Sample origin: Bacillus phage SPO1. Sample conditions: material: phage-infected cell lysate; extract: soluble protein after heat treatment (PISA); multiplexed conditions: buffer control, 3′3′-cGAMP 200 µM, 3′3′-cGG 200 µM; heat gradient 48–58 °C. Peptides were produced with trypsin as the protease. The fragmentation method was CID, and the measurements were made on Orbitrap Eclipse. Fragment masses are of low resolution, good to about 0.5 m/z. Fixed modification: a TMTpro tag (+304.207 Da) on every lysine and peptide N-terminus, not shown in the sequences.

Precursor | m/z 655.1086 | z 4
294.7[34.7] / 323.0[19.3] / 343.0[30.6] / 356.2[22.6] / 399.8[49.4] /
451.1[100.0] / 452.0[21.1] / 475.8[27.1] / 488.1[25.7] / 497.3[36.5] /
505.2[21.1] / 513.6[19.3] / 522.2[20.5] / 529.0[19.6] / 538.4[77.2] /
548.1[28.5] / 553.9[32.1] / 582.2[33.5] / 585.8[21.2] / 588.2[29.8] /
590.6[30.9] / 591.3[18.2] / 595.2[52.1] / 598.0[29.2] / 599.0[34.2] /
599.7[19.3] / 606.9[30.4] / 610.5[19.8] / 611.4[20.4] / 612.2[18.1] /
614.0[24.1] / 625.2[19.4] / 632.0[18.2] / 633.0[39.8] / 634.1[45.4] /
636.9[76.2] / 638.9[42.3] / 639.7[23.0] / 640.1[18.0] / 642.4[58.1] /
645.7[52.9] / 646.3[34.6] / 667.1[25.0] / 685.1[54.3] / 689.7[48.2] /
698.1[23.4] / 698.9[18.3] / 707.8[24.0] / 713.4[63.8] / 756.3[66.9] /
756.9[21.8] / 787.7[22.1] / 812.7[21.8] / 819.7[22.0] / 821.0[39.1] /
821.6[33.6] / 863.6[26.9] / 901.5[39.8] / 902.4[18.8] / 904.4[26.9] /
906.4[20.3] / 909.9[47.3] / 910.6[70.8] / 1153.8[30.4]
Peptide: TVHSYTNDQQILDLPHK (prob. 0.99)
Modified residues: only the fixed ones
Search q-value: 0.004
Residues the ladder does not order: T1-V2, S4-Y5, Q10-D13
Fragment ions: 451.1 is y1; 910.6 is b13^2; 756.3 is y10^2; 642.4 is b3; 685.1 is y3; 399.8 is y4^2; 634.1 is y8^2; 497.3 is b6^2; 294.7 is y2^2; 588.2 is y2; 863.6 is y12^2; 698.1 is y9^2; 812.7 is y11^2; 452.0 is y1 M+1; 505.2 is b2